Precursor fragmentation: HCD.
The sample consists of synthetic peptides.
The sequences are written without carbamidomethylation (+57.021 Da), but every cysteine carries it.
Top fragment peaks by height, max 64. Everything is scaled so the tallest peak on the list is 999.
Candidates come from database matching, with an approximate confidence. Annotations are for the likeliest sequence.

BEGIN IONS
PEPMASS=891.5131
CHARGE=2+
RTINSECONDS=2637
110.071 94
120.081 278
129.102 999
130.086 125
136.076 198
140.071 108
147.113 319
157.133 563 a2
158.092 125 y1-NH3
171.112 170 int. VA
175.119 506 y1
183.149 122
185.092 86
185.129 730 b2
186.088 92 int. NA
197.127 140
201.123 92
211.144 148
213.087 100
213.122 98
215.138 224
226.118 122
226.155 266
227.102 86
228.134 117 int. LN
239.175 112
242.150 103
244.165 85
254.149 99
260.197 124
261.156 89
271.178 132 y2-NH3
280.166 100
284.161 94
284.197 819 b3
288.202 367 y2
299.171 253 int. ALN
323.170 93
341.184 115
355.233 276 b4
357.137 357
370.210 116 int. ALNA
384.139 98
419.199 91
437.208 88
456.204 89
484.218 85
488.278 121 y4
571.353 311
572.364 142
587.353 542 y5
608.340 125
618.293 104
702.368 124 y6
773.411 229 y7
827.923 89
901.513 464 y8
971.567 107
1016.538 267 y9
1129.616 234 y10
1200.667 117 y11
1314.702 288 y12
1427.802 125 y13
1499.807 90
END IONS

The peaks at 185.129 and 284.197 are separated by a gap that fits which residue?
Taking the difference yields 99.068, in agreement with valine (V), residue mass 99.068.

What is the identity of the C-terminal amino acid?
Arginine (R).

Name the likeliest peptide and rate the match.
1. AIVALNALDKADVAELR, 99%

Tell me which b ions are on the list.
b2, b3 and b4.

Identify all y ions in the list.
y1, y2, y4, y5, y6, y7, y8, y9, y10, y11, y12 and y13.

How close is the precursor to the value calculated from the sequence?
The calculated value is m/z 891.5096, and the resulting error is +3.9 ppm.

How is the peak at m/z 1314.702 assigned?
m/z 1314.702 is labelled y12, which refers to the last 12 residues (NALDKADVAELR), charge 1+.